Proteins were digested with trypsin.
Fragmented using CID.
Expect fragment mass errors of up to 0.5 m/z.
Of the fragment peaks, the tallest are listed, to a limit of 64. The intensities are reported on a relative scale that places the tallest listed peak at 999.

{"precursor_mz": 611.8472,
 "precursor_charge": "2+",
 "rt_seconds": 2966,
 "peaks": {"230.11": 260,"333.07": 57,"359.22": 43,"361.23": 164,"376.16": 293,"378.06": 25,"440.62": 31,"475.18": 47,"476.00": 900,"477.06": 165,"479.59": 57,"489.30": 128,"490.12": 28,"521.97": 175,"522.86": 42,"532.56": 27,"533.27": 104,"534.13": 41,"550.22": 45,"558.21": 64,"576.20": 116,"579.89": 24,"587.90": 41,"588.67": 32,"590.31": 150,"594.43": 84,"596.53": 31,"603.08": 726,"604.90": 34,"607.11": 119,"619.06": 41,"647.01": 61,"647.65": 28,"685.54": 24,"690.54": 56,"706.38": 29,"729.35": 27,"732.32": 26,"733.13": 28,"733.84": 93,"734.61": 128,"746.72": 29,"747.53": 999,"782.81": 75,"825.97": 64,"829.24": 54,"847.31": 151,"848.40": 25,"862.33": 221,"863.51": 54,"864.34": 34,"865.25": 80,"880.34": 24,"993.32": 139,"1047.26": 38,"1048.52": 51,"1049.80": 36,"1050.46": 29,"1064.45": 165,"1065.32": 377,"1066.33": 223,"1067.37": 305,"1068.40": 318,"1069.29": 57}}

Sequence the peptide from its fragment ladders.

At charge 2+, a precursor m/z of 611.8472 gives a neutral mass of 1221.680 Da.

Beginning at water plus a proton (19.018), read the y ions from the C-terminus:
y1 376.16: +357.14 = K(+229.16)
y2 489.30: +113.14 = L/I
y3 576.20: +86.90 = S
y5 747.53: +171.33 = a gap that may be G + N (this step gives no order)
y6 862.33: +114.80 = D
Delta (MH+ - last y): 360.36 = M with the terminal +229.16

The b series is read from the N-terminus and starts from a proton (1.007):
b1 361.23: +360.22 = M with the terminal +229.16
b2 476.00: +114.77 = D
b3 533.27: +57.27 = G
b 847.31: +314.04 = a gap that may be Q + W (this step gives no order)
From the last b ion to the whole peptide (MH+ - H2O): 357.37 = K(+229.16)

From b 533.27, y 576.20 and the neutral mass: 114.22 = N

The matching peptide is [TMT6plex]-MDGNSLK[TMT6plex]; 1221.679 Da is its calculated mass. The ladders do not distinguish L from I.

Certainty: 99%
Assignments: a1 = 333.07; y1-17 = 359.22; b1 = 361.23; y1 = 376.16; b2 = 476.00; b2 isotope = 477.06; y2 = 489.30; y2 isotope = 490.12; b3 = 533.27; b3 isotope = 534.13; y3-18 = 558.21; y3 = 576.20; prec-18^2 = 603.08; y5-18 = 729.35; y5 = 747.53; b6-18 = 829.24; b6 = 847.31; b6 isotope = 848.40; y6 = 862.33; y6 isotope = 863.51